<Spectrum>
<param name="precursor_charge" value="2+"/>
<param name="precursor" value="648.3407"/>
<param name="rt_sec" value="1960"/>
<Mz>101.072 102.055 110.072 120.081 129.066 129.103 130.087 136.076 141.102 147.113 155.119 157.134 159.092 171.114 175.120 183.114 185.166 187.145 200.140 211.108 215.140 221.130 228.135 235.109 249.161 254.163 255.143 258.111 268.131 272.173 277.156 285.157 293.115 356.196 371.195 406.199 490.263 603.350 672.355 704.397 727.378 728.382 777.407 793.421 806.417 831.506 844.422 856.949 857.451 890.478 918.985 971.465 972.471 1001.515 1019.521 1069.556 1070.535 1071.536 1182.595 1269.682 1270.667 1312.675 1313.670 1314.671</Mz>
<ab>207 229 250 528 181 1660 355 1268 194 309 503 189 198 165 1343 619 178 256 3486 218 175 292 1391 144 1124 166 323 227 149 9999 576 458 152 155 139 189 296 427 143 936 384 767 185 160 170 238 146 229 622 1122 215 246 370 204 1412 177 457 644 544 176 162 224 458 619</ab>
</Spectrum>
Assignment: IYEWTLEVSR
Estimated confidence: 99%
Modifications: none | Precursor error: +8.6 ppm | Explained intensity: 25% | Backbone bonds with an ion: 7 of 9 | Protein match: Dienelactone hydrolase (DVU_2620, Q728I3) | Species: Nitratidesulfovibrio vulgaris | Precursor neutral mass: 1294.667 Da | Order not shown by the fragments: E7-S9
Ion assignments: Imm-E = 102.055, Imm-Y = 136.076, Imm-W = 159.092, y(1) = 175.120, a(2) = 249.161, b(2) = 277.156, b(3) = 406.199, y(4) = 490.263, y(5) = 603.350, y(6) = 704.397, b(6) = 806.417, y(7) = 890.478, y(8)-H2O = 1001.515, y(8) = 1019.521, y(9) = 1182.595

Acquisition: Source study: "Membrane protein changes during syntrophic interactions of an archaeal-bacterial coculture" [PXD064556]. Species listed for the study: Nitratidesulfovibrio vulgaris str. Hildenborough and Methanococcus maripaludis S2. Sample details: material: whole cells; medium: CCMA medium, anaerobic, 37 °C; time: stationary phase. Proteins were subjected to digestion with trypsin. Instrument used: Orbitrap Exploris 480. Fragmentation used: HCD.